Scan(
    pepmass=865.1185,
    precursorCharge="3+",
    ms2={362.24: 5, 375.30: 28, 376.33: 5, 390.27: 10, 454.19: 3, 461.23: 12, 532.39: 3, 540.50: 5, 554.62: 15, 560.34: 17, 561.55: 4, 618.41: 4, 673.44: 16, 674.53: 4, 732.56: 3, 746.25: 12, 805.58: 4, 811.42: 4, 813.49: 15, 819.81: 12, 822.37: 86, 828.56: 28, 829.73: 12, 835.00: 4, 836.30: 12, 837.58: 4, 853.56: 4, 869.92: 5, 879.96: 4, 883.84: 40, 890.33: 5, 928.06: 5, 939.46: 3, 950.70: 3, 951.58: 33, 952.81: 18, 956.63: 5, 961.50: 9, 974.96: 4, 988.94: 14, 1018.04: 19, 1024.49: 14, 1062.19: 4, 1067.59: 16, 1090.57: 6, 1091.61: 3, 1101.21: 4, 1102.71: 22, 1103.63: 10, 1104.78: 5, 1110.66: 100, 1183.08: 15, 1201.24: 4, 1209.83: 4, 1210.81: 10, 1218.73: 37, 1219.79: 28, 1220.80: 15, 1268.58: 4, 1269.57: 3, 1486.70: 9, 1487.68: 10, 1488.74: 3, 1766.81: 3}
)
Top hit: (tmt)-C(cam)AVLYDRPASQFQPLAGDISR
Conf.: high, 99%
Could also be: n/a
Modified residues: a TMT 6/10/11-plex tag on the N-terminus and carbamidomethylation on C1 | Formula: C111[13C]4H182N31[15N]O34S | Precursor error: +0.6 ppm | Bond coverage: 13 of 20 | Species: Saccharomyces cerevisiae | Order taken from the database: P8-Q11, P14-L15, G17-D18, I19-R21
Peaks accounted for: 822.37 is y15++, 883.84 is b13++, 951.58 is b6, 375.30 is y3, 828.56 is y8, 1102.71 is y20++, 560.34 is b3, 673.44 is b4, 554.62 is b7++, 1024.49 is b16++, 988.94 is b15++, 829.73 is y8 13C, 746.25 is b11++, 836.30 is b5, 819.81 is b12++, 461.23 is b2, 1487.68 is y14 13C, 390.27 is b1, 1486.70 is y14, 1090.57 is b7-NH3, 956.63 is y9, 362.24 is a1, 376.33 is y3 13C, 618.41 is y6, 1101.21 is b18-H2O++, 674.53 is b4 13C, 1201.24 is b20-H2O++, 939.46 is y9-NH3, 1091.61 is b7-NH3 13C, 532.39 is a3

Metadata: The sample originates from Saccharomyces cerevisiae. Expect fragment mass errors of up to 0.5 m/z.